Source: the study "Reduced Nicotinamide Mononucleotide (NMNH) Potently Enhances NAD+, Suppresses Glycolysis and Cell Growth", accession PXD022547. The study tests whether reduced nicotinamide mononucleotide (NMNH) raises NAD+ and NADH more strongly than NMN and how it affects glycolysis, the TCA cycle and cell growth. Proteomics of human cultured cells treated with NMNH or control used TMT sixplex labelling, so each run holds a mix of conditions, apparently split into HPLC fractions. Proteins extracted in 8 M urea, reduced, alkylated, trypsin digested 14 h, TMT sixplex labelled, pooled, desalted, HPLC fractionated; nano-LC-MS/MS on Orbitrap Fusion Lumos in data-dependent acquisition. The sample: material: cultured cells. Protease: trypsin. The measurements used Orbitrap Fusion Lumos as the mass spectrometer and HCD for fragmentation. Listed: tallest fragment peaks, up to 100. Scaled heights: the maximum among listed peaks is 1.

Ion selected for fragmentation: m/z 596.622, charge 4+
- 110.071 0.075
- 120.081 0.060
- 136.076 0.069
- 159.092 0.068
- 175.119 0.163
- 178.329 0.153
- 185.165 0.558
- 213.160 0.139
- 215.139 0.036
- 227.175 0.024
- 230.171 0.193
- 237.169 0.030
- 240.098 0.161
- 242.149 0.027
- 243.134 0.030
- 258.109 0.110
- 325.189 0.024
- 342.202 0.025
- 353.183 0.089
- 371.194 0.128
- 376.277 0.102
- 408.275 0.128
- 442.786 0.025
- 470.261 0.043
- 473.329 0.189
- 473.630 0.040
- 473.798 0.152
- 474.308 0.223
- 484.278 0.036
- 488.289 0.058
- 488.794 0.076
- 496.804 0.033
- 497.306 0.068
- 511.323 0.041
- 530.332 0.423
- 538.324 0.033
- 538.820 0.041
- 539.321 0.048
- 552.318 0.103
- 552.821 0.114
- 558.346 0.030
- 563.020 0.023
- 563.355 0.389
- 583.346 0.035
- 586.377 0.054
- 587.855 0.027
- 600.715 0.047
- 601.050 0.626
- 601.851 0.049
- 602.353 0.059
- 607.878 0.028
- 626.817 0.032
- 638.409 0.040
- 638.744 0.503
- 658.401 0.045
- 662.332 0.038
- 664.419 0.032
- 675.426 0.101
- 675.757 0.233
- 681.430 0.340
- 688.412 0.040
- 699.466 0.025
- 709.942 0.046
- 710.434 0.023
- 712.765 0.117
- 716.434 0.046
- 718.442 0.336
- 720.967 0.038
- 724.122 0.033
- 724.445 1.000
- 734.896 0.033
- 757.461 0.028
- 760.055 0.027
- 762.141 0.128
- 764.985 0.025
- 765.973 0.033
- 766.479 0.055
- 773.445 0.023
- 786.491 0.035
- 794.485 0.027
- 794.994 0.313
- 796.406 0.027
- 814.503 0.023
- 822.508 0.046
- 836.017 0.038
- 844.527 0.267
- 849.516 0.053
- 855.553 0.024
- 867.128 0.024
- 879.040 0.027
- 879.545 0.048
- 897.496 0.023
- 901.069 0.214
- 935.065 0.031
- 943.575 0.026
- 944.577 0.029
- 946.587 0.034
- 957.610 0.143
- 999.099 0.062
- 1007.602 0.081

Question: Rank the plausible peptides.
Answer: VIEQLLVGLK(+229.16)DK(+229.16)DTVVR [99%]

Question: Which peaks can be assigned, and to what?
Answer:
724.445	y15+++
601.050	y12+++
185.165	a2
638.744	y13+++
530.332	y10+++
563.355	y11+++
681.430	y14+++
794.994	y10++
844.527	y11++
474.308	y4
901.069	y12++
230.171	whole tag
175.119	y1
240.098	internal EQ-H2O
473.798	y6++
957.610	y13++
213.160	b2
371.194	internal IEQ
762.141	y16+++
258.109	internal EQ
353.183	internal IEQ-H2O
766.479	y9++
586.377	internal LK(+229.16)D
709.942	y8++
470.261	b4
511.323	y9+++
473.630	y8+++
836.017	y11-NH3++
215.139	internal IE-CO
484.278	internal IEQL
583.346	b5
946.587	y6
243.134	internal IE
242.149	internal QL
342.202	b3
227.175	internal LL

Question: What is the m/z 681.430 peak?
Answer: What appears at m/z 681.430 is y14+++, namely the last 14 residues (QLLVGLKDKDTVVR), charge 3+.

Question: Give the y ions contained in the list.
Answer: y1, y4, y6, y8, y9, y10, y11, y12, y13, y14, y15 and y16.

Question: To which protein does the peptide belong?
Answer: Tubulin-specific chaperone D (TBCD, Q9BTW9), residues 361 to 377.